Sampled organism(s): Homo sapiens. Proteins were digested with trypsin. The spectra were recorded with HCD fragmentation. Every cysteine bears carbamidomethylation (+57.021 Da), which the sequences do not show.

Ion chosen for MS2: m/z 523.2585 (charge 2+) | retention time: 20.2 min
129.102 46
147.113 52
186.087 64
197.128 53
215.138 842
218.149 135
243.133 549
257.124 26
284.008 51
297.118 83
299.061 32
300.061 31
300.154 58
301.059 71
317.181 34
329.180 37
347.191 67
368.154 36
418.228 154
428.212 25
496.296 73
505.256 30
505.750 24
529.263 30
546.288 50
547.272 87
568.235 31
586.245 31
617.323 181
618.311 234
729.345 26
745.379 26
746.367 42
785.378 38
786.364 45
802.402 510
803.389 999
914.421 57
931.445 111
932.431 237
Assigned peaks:
803.389 y8
215.138 a2
243.133 b2
932.431 y9
618.311 y6
418.228 y4
218.149 y2
547.272 y5
347.191 y3
186.087 int(GQ)
300.154 b3
914.421 y9-18
147.113 y1
129.102 y1-18
786.364 y8-17
746.367 y7
785.378 y8-18
329.180 y3-18
529.263 y5-18
729.345 y7-17
257.124 int(GQA)
428.212 b4
Proposed peptides:
#1 LEGQAQ[Deamidated]AEAK (confidence 95%)
Mods: deamidation on Q6
Chemical formula: C43H72N12O18
Species: Homo sapiens
Observed mass: 1044.502 Da